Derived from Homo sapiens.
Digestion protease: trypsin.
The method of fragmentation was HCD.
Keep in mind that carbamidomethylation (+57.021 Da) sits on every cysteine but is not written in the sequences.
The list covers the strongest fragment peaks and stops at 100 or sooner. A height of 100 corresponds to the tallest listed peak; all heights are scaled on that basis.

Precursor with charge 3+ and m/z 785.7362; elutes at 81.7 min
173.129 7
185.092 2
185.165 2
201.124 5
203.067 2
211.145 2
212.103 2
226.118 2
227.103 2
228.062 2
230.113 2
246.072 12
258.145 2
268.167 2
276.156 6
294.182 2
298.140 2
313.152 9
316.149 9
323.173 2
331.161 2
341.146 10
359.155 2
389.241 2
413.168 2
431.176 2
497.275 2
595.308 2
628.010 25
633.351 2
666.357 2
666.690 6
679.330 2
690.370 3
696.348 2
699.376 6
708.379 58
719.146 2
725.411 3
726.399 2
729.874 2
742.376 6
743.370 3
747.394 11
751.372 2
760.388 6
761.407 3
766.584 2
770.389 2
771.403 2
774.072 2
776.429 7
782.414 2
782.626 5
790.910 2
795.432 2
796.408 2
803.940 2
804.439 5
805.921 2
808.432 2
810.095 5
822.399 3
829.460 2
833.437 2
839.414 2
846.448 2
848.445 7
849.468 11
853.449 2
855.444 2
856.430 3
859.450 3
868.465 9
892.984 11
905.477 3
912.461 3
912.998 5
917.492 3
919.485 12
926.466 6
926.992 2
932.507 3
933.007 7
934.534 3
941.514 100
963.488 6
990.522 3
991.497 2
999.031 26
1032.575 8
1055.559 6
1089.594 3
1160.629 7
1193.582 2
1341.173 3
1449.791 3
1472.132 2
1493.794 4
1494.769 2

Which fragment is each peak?
ion	m/z
y2 +EK	276.156
y3 +I	389.241
y6 +NQE	760.388
y7 +V	859.450
y12++	725.411
y14++ +FT	849.468
y15++ +S	892.984
y16++ +P	941.514
y17++ +D	999.031
y17+++	666.357
y18++ +L	1055.559
b2 +[Carbamyl]-DS	246.072
b3 +L	359.155
b15++	855.444
y2-H2O	258.145
y6-H2O	742.376
y16-H2O++	932.507
y16-NH3++	933.007
y17-NH3++	990.522
b2-H2O	228.062
b3-H2O	341.146
a3	331.161
internal-SL-CO	173.129
internal-PS	185.092
internal-SL	201.124
internal-SLD-H2O	298.140
internal-SLD	316.149

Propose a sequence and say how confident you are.
[Carbamyl]-DSLDPSFTHALRLVNQEIEK
Assignment confidence: firm
Other possibilities: n/a